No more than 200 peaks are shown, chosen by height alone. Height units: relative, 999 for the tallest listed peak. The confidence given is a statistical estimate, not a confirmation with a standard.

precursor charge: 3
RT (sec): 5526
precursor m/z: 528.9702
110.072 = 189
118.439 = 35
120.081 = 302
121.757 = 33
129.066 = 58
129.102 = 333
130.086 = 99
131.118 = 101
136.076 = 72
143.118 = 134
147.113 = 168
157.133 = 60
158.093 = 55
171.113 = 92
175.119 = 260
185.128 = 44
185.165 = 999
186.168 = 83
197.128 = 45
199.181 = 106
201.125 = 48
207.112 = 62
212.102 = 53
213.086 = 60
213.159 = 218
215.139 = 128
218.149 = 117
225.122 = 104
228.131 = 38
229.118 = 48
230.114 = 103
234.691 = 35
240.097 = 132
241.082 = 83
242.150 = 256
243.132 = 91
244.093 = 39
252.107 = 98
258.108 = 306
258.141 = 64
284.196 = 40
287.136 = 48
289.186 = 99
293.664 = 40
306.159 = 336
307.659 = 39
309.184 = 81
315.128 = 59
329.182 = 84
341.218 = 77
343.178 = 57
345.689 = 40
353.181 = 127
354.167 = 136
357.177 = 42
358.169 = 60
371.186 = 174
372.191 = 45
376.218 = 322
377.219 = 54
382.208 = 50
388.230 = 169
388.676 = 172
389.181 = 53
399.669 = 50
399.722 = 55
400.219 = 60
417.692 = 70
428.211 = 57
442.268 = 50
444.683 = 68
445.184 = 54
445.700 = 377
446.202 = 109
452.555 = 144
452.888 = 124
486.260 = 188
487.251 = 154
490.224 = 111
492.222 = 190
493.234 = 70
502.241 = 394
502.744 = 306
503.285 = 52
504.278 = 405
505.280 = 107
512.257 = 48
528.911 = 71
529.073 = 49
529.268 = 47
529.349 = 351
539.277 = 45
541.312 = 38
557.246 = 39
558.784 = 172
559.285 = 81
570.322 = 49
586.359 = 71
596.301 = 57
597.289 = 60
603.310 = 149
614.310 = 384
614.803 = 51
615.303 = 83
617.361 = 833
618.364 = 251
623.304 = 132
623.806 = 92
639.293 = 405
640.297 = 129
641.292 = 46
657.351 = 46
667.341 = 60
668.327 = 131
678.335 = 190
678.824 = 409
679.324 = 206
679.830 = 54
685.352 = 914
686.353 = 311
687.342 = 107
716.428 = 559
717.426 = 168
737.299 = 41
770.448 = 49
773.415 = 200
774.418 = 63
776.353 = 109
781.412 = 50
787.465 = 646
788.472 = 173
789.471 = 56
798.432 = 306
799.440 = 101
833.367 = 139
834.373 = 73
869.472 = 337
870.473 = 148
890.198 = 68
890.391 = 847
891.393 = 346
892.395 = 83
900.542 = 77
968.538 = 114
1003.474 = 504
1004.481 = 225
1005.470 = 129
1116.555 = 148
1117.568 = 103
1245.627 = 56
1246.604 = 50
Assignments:
| m/z | ion |
|---|---|
| 147.113 | y1 +K |
| 218.149 | y2 +A |
| 289.186 | y3 +A |
| 376.218 | y4 +S |
| 504.278 | y5 +Q |
| 617.361 | y6 +I |
| 309.184 | y6++ |
| 716.428 | y7 +V |
| 787.465 | y8 +A |
| 900.542 | y9 +L |
| 258.141 | b2 +KE |
| 486.260 | b4 +LD |
| 614.310 | b5 +Q |
| 307.659 | b5++ |
| 685.352 | b6 +A |
| 343.178 | b6++ |
| 798.432 | b7 +L |
| 399.722 | b7++ |
| 869.472 | b8 +A |
| 968.538 | b9 +V |
| 541.312 | b10++ +I |
| 129.102 | y1-H2O |
| 130.086 | y1-NH3 |
| 201.125 | y2-NH3 |
| 487.251 | y5-NH3 |
| 442.268 | y9-NH3++ |
| 596.301 | b5-H2O |
| 597.289 | b5-NH3 |
| 667.341 | b6-H2O |
| 668.327 | b6-NH3 |
| 781.412 | b7-NH3 |
| 657.351 | a6 |
| 212.102 | int SAA-H2O |
| 230.114 | int SAA |
| 284.196 | int LAV |
| 287.136 | int QSA |
| 315.128 | int DQA |
| 329.182 | int IQS |
| 357.177 | int LDQ |
| 358.169 | int QSAA |
| 400.219 | int IQSA |
| 428.211 | int LDQA |
| 377.219 | y4 13C |
| 505.280 | y5 13C |
| 618.364 | y6 13C |
| 686.353 | b6 13C |
| 717.426 | y7 13C |
| 788.472 | y8 13C |
| 789.471 | y8 13C2 |
| 799.440 | b7 13C |
| 870.473 | b8 13C |
Possible sequences:
#1 KELDQALAVIQSAAK | 99%
Modified residues: none | Error: +0.3 ppm | Backbone bonds with an ion: 12 of 14 | Order not fixed by the main ion series: K1-E2, L3-D4
Another precursor seems to contribute: VLQEILGGHFGEMR (3+), giving y1 175.119, b2 213.159, y2 306.159, b3 341.218, y4 492.222, y5 639.293, y6 776.353, y7 833.367, y8 890.391, y9 1003.474, y10 1116.555

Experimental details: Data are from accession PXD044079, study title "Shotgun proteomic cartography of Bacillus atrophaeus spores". This one is from Bacillus atrophaeus ATCC 9372. Conditions of this sample: strain: ATCC 9372; material: spores; extract: SDS-PAGE single band, trypsin digest. Proteolysis was carried out with trypsin. Instrument: Q Exactive HF.